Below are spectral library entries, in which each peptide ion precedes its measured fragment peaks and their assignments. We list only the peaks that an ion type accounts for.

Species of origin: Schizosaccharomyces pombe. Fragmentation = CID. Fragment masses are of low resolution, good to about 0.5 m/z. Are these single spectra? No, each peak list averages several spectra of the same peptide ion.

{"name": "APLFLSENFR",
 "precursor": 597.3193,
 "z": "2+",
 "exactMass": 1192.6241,
 "data": [[282.00, 8, "b(3)"], [322.20, 6, "y(2)"], [401.30, 12, "a(4)"], [429.20, 16, "b(4)"], [436.30, 12, "y(3)"], [513.50, 7, "y(8)++"], [524.30, 5, "b(5)-H2O"], [542.50, 26, "b(5)"], [543.40, 7, "b(5) 13C"], [561.80, 38, "y(9)++"], [565.40, 23, "y(4)"], [566.40, 10, "y(4) 13C"], [588.10, 71, "precursor-H2O++"], [652.30, 100, "y(5)"], [653.30, 18, "y(5) 13C"], [758.30, 6, "b(7)"], [765.30, 85, "y(6)"], [766.40, 24, "y(6) 13C"], [912.40, 57, "y(7)"], [913.50, 21, "y(7) 13C"], [1025.50, 18, "y(8)"], [1026.50, 13, "y(8) 13C"]]}
Confidence: high, 99%